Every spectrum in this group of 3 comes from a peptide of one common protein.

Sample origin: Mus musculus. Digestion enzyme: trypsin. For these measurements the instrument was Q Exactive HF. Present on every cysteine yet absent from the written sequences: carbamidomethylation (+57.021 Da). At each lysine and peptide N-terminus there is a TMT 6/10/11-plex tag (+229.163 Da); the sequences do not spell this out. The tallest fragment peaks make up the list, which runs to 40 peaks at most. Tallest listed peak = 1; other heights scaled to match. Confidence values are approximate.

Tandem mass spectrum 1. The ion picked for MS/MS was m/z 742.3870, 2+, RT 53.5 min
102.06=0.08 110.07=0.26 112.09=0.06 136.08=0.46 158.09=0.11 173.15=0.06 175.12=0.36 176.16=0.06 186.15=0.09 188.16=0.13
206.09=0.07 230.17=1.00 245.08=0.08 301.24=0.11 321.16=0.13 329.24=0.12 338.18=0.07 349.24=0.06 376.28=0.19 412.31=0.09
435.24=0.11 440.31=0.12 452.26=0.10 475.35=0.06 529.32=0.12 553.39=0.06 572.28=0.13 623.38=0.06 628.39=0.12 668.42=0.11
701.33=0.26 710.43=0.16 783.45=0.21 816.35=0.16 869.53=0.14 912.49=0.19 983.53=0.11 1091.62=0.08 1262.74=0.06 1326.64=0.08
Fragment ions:
175.12	y1 +R
338.18	y2 +Y
572.28	y4 +AY
701.33	y5 +E
816.35	y6 +D
440.31	b2 +PL
553.39	b3 +L
668.42	b4 +D
783.45	b5 +D
912.49	b6 +E
983.53	b7 +A
158.09	y1-NH3
321.16	y2-NH3
412.31	a2
245.08	internal DE
102.06	immonium E
112.09	immonium R-NH3
136.08	immonium Y
230.17	cleaved tag
Ranking:
#1 PLLDDEAYYR - 0.99

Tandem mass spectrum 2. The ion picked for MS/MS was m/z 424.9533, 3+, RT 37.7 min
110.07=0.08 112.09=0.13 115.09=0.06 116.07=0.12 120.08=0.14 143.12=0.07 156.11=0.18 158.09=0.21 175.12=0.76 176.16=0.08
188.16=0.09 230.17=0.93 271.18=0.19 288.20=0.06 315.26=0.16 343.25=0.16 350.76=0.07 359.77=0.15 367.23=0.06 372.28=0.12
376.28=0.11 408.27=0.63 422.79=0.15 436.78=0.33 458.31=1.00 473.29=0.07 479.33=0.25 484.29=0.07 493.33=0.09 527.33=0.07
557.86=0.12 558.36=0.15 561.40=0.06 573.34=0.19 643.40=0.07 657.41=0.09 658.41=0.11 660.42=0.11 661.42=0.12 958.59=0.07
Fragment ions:
175.12	y1 +R
288.20	y2 +L
458.31	y4 +GI
573.34	y5 +N(deam)
343.25	b1 +I
350.76	b2^2 +K
408.27	b3^2 +N(deam)
436.78	b4^2 +G
493.33	b5^2 +I
158.09	y1-NH3
271.18	y2-NH3
315.26	a1
473.29	internal KN(deam)
643.40	internal KN(deam)GI
112.09	immonium R-NH3
230.17	cleaved tag
Ranking:
#1 IKN(deam)GILR - 0.99

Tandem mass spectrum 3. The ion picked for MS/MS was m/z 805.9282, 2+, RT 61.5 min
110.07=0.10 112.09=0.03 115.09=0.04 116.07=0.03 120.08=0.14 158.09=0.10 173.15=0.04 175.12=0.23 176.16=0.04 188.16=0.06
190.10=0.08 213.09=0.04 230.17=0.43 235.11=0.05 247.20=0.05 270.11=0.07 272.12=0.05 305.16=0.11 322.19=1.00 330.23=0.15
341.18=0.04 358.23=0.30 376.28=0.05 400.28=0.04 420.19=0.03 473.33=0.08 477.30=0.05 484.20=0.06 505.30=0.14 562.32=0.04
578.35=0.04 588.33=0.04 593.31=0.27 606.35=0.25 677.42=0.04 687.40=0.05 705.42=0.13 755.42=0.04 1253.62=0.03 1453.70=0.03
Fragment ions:
175.12	y1 +R
322.19	y2 +F
593.31	y5 +GVD
1253.62	y11
358.23	b1 +Q
505.30	b2 +F
606.35	b3 +T
705.42	b4 +V
158.09	y1-NH3
305.16	y2-NH3
420.19	y3-NH3
588.33	b3-H2O
687.40	b4-H2O
330.23	a1
477.30	a2
578.35	a3
677.42	a4
213.09	internal PD
270.11	internal PDG
272.12	internal DGV
484.20	internal PDGVD
112.09	immonium R-NH3
120.08	immonium F
230.17	cleaved tag
Ranking:
#1 QFTVTPDGVDFR - 0.99

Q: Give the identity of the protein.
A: Carnitine O-palmitoyltransferase 1, muscle isoform (Cpt1b, Q924X2).

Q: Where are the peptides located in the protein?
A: QFTVTPDGVDFR (11-22), IKNGILR (46-52), PLLDDEAYYR (194-203).

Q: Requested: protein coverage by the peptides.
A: 4% of the protein: 29 of 772 residues.